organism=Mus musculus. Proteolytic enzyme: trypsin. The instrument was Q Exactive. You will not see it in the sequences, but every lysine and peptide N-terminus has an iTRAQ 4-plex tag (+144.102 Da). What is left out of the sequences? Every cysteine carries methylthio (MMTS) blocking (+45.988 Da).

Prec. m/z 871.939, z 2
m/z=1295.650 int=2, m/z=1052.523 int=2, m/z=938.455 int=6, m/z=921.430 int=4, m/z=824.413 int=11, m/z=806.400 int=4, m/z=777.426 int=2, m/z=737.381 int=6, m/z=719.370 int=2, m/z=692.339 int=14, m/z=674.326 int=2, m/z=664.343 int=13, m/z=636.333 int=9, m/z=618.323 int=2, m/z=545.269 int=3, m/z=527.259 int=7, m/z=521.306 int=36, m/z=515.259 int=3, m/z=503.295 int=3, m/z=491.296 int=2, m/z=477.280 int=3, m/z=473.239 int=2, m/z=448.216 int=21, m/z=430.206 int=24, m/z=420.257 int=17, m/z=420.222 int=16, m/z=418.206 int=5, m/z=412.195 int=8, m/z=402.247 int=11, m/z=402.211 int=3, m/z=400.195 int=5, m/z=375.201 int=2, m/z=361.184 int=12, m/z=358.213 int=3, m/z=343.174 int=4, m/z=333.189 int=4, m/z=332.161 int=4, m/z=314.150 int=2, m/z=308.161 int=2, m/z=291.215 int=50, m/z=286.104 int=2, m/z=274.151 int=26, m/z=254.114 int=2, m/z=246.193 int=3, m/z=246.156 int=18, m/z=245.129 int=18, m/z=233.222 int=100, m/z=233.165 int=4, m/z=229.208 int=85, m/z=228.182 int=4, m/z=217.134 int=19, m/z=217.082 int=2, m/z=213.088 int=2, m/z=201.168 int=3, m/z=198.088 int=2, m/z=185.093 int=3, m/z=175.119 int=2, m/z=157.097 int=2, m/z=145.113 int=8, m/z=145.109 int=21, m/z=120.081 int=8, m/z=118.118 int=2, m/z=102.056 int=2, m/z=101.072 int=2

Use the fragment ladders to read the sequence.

In neutral form, the 2+ precursor at m/z 871.939 has a mass of 1741.863 Da.

The y series is read from the C-terminus and starts from water plus a proton (19.018):
y1 291.215: +272.197 = K(+144.10)
y2 420.257: +129.042 = E
y3 521.306: +101.049 = T
y4 636.333: +115.027 = D
y5 737.381: +101.048 = T
y6 824.413: +87.032 = S
y7 938.455: +114.042 = N
y? 1295.650: +357.195 = residues not identified by this step
Difference between MH+ and the last y ion: 447.22 = perhaps M(+15.99) + R, after taking off the terminal +144.10 (order unknown)

Here is the b series, read from the N-terminus and starting from a proton (1.007):
b1 274.151: +273.144 = E with the terminal +144.10
b2 361.184: +87.033 = S
b3 448.216: +87.032 = S
b4 545.269: +97.053 = P
b5 692.339: +147.070 = F

Given the precursor mass, the b ion at 692.339 and the y ion at 938.455 break bonds that are 113.08 apart: L/I

Match = ESSPFINSTDTEK, mass (calc.) = 1741.861 Da. Caveat: nothing in these steps tells L from I.

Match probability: 0.99
Fragment matches:
immonium E: 102.056
immonium F: 120.081
intact tag: 145.109
SP-CO internal: 157.097
SP internal: 185.093
TD internal: 217.082
PF-CO internal: 217.134
PF internal: 245.129
a1: 246.156
b1: 274.151
y1: 291.215
SPF-H2O internal: 314.150
SPF internal: 332.161
a2: 333.189
b2-H2O: 343.174
PFI internal: 358.213
b2: 361.184
FIN internal: 375.201
y2-H2O: 402.247
a3: 420.222
y2: 420.257
b3-H2O: 430.206
b3: 448.216
y3-H2O: 503.295
y3: 521.306
b4-H2O: 527.259
b4: 545.269
y4-H2O: 618.323
y4: 636.333
a5: 664.343
b5-H2O: 674.326
b5: 692.339
y5-H2O: 719.370
y5: 737.381
y6-H2O: 806.400
y6: 824.413
y7-NH3: 921.430
y7: 938.455
y10: 1295.650